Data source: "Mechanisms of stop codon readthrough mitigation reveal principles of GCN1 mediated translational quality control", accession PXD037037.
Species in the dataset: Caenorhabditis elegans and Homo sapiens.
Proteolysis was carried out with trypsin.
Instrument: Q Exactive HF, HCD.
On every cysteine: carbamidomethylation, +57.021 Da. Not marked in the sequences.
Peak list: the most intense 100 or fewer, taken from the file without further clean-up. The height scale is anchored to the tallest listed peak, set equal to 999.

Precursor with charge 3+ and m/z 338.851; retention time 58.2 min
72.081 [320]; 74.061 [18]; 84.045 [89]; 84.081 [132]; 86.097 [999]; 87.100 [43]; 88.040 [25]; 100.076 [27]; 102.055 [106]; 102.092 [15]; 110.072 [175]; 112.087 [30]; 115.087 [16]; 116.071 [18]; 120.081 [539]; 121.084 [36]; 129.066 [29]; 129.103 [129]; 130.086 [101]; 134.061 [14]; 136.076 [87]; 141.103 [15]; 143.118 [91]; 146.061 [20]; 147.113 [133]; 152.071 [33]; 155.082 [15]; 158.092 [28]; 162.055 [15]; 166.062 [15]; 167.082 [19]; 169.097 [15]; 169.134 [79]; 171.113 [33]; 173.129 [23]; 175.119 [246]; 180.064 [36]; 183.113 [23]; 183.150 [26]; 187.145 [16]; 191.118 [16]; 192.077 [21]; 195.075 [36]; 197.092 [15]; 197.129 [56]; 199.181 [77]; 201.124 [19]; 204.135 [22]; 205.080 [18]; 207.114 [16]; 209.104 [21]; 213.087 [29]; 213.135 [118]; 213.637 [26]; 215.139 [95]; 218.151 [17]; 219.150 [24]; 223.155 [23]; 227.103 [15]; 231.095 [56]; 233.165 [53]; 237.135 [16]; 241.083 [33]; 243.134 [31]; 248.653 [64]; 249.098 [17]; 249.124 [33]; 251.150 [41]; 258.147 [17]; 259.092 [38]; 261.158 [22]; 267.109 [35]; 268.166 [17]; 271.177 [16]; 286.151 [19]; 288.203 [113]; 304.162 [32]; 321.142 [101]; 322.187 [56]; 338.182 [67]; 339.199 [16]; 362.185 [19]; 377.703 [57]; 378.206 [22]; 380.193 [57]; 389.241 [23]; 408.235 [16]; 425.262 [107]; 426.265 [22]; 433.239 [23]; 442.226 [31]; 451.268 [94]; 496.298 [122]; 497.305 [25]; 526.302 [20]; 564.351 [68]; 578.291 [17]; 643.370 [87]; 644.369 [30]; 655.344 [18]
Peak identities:
ion	m/z
y1	175.119
y2	288.203
y3	425.262
y3++	213.135
y4	496.298
y4++	248.653
y5	643.370
y5++	322.187
b2	243.134
y1-NH3	158.092
y2-NH3	271.177
y3-NH3	408.235
y6-H2O++	377.703
y7-H2O++	442.226
a2	215.139
internal AH	209.104
internal HL-CO	223.155
internal EE-H2O	241.083
internal HL	251.150
internal EE	259.092
immonium E-H2O	84.045
immonium L/I	86.097
immonium E	102.055
immonium H	110.072
immonium R-NH3	112.087
immonium F	120.081
immonium L/I M+1	87.100
immonium F M+1	121.084
y3++ M+1	213.637
y6-H2O++ M+1	378.206
y3 M+1	426.265
y4 M+1	497.305
y5 M+1	644.369
Best hit: LEEFAHLR
Match probability: 0.99
Also possible: -
Modifications: none
Intensity explained: 56%
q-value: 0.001
Organism: Caenorhabditis elegans
Order not fixed by the main ion series: L1-E2